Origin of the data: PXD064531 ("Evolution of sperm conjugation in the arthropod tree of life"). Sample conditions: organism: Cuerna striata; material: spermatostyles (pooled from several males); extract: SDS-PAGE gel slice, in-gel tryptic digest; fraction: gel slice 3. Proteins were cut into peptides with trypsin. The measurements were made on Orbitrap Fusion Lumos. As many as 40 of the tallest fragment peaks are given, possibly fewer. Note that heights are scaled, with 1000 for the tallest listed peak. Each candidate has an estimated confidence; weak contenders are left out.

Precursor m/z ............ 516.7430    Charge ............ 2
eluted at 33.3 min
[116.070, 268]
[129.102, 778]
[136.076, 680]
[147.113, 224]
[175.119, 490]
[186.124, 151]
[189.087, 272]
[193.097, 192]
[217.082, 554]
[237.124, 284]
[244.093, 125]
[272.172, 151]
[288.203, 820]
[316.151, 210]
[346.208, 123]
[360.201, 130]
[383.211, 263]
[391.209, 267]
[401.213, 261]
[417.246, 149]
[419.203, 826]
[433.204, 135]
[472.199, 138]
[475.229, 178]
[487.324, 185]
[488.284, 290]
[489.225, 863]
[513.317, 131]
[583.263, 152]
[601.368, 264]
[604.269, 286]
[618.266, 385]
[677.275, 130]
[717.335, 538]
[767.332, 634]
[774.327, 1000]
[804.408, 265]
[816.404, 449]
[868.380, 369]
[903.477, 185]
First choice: SEVVEPGC[+57.0215]R, secure
Explained intensity: 28% | Backbone bonds with an ion: 5 of 8 | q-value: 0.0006 | Protein: Uncharacterized protein (g.30992, A0A1B6GH00) | Residues: 280-288 | Precursor neutral mass: 1031.471 Da | Order taken from the database: S1-E2, P6-C8
Assignments: 175.119 (y1), 189.087 (a2), 217.082 (b2), 316.151 (b3), 472.199 (y4-NH3), 489.225 (y4), 618.266 (y5), 717.335 (y6), 816.404 (y7)
Further peaks fit a co-eluting peptide: YTYEDNAR/2 at m/z 516.23, with 360.201 (y3), 475.229 (y4), 604.269 (y5), 767.332 (y6), 868.380 (y7)